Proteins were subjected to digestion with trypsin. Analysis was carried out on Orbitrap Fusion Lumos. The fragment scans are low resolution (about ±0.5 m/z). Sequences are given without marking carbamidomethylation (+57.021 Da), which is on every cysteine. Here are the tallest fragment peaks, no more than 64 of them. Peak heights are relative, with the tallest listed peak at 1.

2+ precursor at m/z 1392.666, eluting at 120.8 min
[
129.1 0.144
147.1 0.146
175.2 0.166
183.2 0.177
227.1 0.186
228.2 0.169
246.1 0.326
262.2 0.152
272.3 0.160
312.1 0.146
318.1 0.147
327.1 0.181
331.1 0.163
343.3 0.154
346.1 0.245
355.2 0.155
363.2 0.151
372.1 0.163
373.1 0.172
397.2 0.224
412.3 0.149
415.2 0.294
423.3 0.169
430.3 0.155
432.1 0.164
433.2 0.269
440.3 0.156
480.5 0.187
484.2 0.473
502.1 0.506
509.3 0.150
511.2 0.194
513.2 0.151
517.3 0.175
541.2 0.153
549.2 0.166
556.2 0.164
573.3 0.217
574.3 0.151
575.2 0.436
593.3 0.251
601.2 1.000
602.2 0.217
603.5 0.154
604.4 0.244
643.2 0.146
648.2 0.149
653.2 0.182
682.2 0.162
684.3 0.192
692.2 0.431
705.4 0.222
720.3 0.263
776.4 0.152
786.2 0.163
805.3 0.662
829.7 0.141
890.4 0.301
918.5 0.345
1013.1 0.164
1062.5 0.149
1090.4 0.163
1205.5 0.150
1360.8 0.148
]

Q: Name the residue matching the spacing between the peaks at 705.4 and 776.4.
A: Peak-to-peak difference 71.0; matches alanine (A), residue mass 71.0.

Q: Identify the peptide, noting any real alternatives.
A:
1. [-17.0265]-QFSSCVLIECGDSLDSINATSSAIVK	99%

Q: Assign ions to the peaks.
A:
147.1: y1
246.1: y2
430.3: y4
517.3: y5
604.4: y6
705.4: y7
776.4: y8
890.4: y9
1205.5: y12
346.1: b3
433.2: b4
593.3: b5
692.2: b6
805.3: b7
918.5: b8
129.1: y1-18
412.3: y4-18
415.2: b4-18
575.2: b5-18
318.1: a3